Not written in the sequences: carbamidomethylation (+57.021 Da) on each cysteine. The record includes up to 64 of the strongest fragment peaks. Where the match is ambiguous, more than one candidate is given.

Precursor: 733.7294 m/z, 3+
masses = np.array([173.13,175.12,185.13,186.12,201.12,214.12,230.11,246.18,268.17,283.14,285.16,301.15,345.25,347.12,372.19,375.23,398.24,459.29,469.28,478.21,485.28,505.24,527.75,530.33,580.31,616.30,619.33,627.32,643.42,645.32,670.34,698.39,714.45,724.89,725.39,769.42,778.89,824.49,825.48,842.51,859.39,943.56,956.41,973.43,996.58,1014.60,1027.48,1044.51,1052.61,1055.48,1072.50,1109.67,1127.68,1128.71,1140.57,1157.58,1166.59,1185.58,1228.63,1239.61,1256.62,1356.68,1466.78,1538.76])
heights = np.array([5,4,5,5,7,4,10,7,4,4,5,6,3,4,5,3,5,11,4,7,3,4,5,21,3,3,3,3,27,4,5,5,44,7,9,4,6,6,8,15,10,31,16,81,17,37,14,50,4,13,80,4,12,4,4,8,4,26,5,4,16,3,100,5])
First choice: SGSDIRDQNVLATQAIANVVK
Match probability: 99%
PTMs: none
Monoisotopic mass: 2198.1655 Da
Precursor mass error: +0.4 ppm
Protein match: T-complex protein 1 subunit alpha (BJF96_g3606, A0A2J8D5K4)
Location: 21-41
Species: Verticillium dahliae
Specificity: one end was not made by the enzyme
Stretches of unproven order: S1-D4, I5-R6, D7-Q8, V20-K21
Annotated peaks:
- y2, 246.18
- y3, 345.25
- y3++, 173.13
- y4, 459.29
- y5, 530.33
- y6, 643.42
- y7, 714.45
- y8, 842.51
- y9, 943.56
- y10, 1014.60
- y11, 1127.68
- b4, 347.12
- b6, 616.30
- b8, 859.39
- b9, 973.43
- b10, 1072.50
- b11, 1185.58
- b12, 1256.62
- b15++, 778.89
- y8-NH3, 825.48
- y10-H2O, 996.58
- y11-H2O, 1109.67
- b9-NH3, 956.41
- b9-H2O++, 478.21
- b10-NH3, 1055.48
- b10-H2O++, 527.75
- b12-NH3, 1239.61
- b13-H2O++, 670.34
- b15-H2O, 1538.76
- a10, 1044.51
- a12, 1228.63
- LA internal, 185.13
- NV-CO internal, 186.12
- NV internal, 214.12
- TQ internal, 230.11
- ATQ-H2O internal, 283.14
- ANV internal, 285.16
- ATQ internal, 301.15
- ATQA internal, 372.19
- NVLA internal, 398.24

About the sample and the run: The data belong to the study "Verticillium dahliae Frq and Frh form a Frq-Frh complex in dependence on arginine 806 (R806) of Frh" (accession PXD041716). The material is from Verticillium dahliae JR2. Experimental condition: strain: JR2; material: mycelium; medium: simulated xylem medium; time: 2 days; extract: GFP pull-down eluate. Digestion: trypsin. The measurements were made on Q Exactive HF. Fragments with a clear isotope pattern were recalculated as singly charged ions.